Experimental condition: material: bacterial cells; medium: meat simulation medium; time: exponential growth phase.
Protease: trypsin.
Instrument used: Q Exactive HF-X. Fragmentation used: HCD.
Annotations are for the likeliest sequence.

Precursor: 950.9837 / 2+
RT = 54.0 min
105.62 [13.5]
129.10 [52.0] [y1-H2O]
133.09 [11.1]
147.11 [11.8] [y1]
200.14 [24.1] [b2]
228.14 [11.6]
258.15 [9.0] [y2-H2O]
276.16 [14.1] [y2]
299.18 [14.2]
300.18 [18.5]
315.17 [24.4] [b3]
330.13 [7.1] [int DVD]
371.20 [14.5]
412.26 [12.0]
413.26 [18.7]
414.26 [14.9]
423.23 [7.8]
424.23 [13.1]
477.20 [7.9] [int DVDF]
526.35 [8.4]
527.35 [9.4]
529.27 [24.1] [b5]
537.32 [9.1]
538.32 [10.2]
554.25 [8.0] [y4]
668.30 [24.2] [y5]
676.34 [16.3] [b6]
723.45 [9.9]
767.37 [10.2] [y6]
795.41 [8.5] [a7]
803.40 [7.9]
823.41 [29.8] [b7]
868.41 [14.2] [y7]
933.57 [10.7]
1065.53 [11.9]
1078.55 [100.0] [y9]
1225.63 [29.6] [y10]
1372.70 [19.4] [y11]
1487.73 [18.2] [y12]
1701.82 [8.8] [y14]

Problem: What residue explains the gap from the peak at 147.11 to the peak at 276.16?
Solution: The residue matching the gap of 129.05 is glutamate (E), residue mass 129.04.

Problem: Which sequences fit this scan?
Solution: AKDVDFFPLTVNYDEK
Probability correct: 0.99

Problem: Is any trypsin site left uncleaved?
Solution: 1: after K2.

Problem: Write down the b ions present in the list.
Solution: b2, b3, b5, b6 and b7.